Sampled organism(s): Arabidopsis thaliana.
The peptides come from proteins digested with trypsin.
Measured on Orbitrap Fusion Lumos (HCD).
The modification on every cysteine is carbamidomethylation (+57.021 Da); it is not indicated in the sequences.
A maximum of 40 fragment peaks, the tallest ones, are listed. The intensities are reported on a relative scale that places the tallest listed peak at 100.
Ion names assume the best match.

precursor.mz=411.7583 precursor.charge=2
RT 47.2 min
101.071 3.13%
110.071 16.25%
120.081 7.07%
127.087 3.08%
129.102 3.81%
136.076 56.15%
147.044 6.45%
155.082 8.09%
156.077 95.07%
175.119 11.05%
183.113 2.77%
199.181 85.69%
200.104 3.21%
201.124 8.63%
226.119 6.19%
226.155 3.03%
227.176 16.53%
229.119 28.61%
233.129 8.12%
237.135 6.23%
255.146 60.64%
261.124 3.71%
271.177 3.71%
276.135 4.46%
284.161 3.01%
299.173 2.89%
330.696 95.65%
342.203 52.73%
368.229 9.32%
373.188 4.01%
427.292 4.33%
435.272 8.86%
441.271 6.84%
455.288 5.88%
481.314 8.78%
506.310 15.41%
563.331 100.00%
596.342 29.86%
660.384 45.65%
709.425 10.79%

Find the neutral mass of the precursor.
From (m/z − 1.00728) × 2 we get 821.502 Da.

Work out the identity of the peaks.
110.071 H immonium; 156.077 y1; 199.181 a2; 201.124 int. LD-CO; 227.176 b2; 229.119 int. LD; 237.135 y2-H2O; 255.146 y2; 342.203 b3; 368.229 y3; 427.292 a4; 441.271 int. DLIV; 455.288 b4; 481.314 y4; 596.342 y5; 709.425 y6

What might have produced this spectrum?
LLDLIVH
Estimated confidence: very strong, 99%